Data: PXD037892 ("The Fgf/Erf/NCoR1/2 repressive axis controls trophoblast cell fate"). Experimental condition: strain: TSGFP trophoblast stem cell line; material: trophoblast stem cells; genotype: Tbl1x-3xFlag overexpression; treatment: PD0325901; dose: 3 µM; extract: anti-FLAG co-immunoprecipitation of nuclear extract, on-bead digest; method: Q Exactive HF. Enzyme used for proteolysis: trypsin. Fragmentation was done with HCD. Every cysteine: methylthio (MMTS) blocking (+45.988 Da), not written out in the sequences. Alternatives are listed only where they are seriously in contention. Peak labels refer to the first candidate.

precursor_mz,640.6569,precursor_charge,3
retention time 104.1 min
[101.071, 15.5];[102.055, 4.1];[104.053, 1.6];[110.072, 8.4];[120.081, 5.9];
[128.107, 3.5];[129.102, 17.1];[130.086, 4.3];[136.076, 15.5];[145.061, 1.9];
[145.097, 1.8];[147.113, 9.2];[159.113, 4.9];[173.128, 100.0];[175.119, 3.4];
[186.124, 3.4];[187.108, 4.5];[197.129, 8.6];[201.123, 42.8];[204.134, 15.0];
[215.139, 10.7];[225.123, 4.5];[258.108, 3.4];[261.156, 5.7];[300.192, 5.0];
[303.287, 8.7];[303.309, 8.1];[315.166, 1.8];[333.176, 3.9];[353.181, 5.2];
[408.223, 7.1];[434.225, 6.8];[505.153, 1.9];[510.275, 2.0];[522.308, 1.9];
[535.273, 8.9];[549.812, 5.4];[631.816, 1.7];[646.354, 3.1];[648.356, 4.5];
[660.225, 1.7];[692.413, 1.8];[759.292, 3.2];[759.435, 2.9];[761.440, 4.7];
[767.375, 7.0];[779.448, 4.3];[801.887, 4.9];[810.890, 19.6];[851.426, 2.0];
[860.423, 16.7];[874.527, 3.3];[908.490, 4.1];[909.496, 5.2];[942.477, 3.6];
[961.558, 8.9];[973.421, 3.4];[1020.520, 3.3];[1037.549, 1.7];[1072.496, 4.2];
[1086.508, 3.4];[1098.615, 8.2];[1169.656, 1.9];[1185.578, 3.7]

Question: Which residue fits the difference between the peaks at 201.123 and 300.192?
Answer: Gap 99.069: valine (V), residue mass 99.068.

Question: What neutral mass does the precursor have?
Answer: 1918.949 Da, i.e. (m/z − 1.00728) × 3.

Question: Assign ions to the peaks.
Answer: 147.113 = y1+ | 204.134 = y2+ | 333.176 = y3+ | 434.225 = y4+ | 535.273 = y5+ | 648.356 = y6+ | 761.440 = y7+ | 874.527 = y8+ | 961.558 = y9+ | 1098.615 = y10+ | 549.812 = y10++ | 1169.656 = y11+ | 767.375 = y15++ | 810.890 = y16++ | 860.423 = y17++ | 201.123 = b2+ | 300.192 = b3+ | 129.102 = y1-H2O+ | 130.086 = y1-NH3+ | 186.124 = y2-H2O+ | 187.108 = y2-NH3+ | 315.166 = y3-H2O+ | 801.887 = y16-H2O++ | 851.426 = y17-H2O++ | 173.128 = a2+ | 145.061 = int. SG | 197.129 = int. IT-H2O | 215.139 = int. IT | 102.055 = Imm-E | 110.072 = Imm-H

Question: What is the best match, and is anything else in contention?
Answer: TVVSGSCAAHSLLITTEGK 0.99

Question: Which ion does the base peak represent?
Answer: The annotation at m/z 173.128 is a2+, which stands for the first 2 residues (TV), charge 1+, minus CO.